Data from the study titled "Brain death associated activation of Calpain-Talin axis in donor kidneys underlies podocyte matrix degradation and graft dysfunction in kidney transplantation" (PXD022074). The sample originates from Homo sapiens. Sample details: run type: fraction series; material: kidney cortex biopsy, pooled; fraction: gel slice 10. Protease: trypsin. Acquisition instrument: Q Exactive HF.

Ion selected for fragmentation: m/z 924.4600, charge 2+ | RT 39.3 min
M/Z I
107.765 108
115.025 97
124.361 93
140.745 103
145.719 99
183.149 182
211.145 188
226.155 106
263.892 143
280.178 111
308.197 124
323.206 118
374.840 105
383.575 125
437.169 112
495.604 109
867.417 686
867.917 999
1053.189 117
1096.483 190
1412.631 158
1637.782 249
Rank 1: LPPKSEVSSDEDIQ[+0.9840]FR (confidence 0.30); else LPPKSEVSSDEDIQFR selected as M+1 (confidence 0.05); else something unlisted (confidence 0.65)
Fragment annotation, assuming the first:
  1412.631 y12
  1637.782 y14
  867.917 y15^2
  211.145 b2
  308.197 b3
  183.149 a2
  226.155 PK internal